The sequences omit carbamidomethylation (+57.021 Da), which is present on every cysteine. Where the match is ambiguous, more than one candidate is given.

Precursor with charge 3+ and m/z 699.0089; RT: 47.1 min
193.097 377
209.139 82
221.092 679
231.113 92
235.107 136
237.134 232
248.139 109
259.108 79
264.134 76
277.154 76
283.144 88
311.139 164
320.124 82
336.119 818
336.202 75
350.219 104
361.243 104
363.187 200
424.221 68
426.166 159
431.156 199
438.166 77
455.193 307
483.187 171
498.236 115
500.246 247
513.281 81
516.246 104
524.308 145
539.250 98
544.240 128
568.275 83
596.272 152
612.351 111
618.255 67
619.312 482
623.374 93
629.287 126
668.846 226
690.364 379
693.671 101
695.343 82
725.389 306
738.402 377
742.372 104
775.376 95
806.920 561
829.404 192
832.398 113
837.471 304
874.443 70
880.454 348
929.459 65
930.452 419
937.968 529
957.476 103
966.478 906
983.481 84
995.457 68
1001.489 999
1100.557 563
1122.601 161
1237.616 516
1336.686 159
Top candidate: YGDFYLVHVATSLEHSEK
Match probability: 0.99
Formula: C96H139N23O30
Calculated mass: 2094.0058 Da
Error: -0.5 ppm
Precursor neutral mass: 2094.005 Da
Order not shown by the fragments: S16-K18
Interpreted peaks: 363.187 y3, 500.246 y4, 629.287 y5, 742.372 y6, 829.404 y7, 930.452 y8, 1001.489 y9, 1100.557 y10, 1237.616 y11, 619.312 y11^2, 1336.686 y12, 668.846 y12^2, 725.389 y13^2, 806.920 y14^2, 880.454 y15^2, 937.968 y16^2, 966.478 y17^2, 221.092 b2, 336.119 b3, 483.187 b4, 995.457 b8, 498.236 b8^2, 983.481 y9-H2O, 929.459 y16-NH3^2, 957.476 y17-H2O^2, 193.097 a2, 455.193 a4, 209.139 int(VH-CO), 237.134 int(VH), 277.154 int(YL), 283.144 int(FY-CO), 311.139 int(FY), 320.124 int(GDF), 336.202 int(VHV), 350.219 int(LVH), 424.221 int(FYL), 426.166 int(DFY), 513.281 int(YLVH), 539.250 int(DFYL)

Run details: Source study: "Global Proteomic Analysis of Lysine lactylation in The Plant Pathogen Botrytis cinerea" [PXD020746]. Experimental condition: organism: Botrytis cinerea; strain: B05.10; material: mycelium; genotype: wild type; medium: YEPD; extract: anti-lactyllysine enriched tryptic peptides. Proteolytic enzyme: trypsin. Setup: Q Exactive HF, HCD.